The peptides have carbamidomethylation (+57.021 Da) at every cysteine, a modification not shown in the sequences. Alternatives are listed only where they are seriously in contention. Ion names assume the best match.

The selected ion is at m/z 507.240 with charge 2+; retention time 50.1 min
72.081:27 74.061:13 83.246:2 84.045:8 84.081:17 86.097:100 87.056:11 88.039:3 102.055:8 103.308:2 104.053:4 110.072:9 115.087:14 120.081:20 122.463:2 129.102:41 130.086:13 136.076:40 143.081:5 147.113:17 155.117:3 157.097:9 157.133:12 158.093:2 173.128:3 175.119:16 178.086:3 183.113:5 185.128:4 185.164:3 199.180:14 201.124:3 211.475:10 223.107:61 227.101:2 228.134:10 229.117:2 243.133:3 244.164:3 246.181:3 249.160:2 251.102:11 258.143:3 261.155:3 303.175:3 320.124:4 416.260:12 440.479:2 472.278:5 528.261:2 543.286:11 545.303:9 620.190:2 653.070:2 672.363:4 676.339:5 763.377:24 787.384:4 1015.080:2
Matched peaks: {"imm L/I": 86.10, "a_2": 223.11, "imm Y": 136.08, "y_7": 763.38, "y_1": 175.12, "LA-CO internal": 157.13, "y_4": 416.26, "b_2": 251.10, "y_5": 545.30, "imm E-H2O": 84.05, "imm E": 102.06, "y_6": 676.34, "b_3-H2O": 320.12, "imm M": 104.05, "LA internal": 185.13, "y_3": 303.18, "EL internal": 243.13, "y_1-NH3": 158.09}
Rank 1: SYSMELAGR (99%)
Modifications: none; Intensity explained: 51%; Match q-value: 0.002

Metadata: Sample conditions: organism: human gut metagenome; material: feces. The proteins had been digested by trypsin. Run on Q Exactive HF.